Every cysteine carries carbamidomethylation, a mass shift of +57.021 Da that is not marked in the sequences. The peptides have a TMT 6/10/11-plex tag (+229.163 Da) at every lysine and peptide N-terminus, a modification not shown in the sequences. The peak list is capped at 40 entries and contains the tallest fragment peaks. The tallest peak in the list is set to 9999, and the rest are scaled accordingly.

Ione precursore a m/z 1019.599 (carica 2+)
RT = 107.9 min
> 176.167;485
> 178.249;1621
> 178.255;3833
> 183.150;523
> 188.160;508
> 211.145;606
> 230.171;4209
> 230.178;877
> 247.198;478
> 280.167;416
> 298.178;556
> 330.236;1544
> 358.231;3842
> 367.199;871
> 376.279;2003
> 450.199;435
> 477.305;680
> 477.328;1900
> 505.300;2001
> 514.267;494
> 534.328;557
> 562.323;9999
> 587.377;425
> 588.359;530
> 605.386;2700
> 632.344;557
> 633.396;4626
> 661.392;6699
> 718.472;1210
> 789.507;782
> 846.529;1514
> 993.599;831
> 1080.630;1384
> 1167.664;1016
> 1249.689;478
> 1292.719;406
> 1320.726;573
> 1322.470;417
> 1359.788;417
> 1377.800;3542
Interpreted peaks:
y1 +K: 376.28
y2 +T: 477.33
y3 +Q: 605.39
y4 +I: 718.47
y5 +A: 789.51
y6 +G: 846.53
y7 +F: 993.60
y8 +S: 1080.63
y9 +S: 1167.66
y11 +PL: 1377.80
b1 +Q: 358.23
b2 +F: 505.30
b3 +G: 562.32
b4 +V: 661.39
b10: 1249.69
b11 +A: 1320.73
y3-H2O: 587.38
y3-NH3: 588.36
y11-H2O: 1359.79
a1: 330.24
a2: 477.31
a3: 534.33
a4: 633.40
internal PL-CO: 183.15
internal PL: 211.15
internal PLS-H2O: 280.17
internal PLS: 298.18
intact tag: 230.17
Peptide call: QFGVPLSSFGAIQTK
Estimated confidence: very high
Modifications: only the fixed ones; Chemical formula: C89[13C]8H154N20[15N]2O25; Theoretical neutral mass: 2037.1665 Da; Matched intensity: 83%; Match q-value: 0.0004; Protein: Acyl-CoA dehydrogenase domain protein (Dhaf_4530, B8FWN3); Protein positions: 290-304

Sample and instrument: Origin (species): Desulfitobacterium hafniense DCB-2. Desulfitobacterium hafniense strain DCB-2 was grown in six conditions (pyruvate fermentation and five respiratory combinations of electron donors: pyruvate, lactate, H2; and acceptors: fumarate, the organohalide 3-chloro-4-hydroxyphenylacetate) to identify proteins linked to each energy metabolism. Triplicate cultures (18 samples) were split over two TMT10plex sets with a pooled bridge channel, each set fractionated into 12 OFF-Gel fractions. Sample details: strain: DCB-2; material: cells; extract: OFF-Gel peptide fraction; fraction: 12. Digestion: trypsin. Setup: Orbitrap Fusion Lumos, HCD.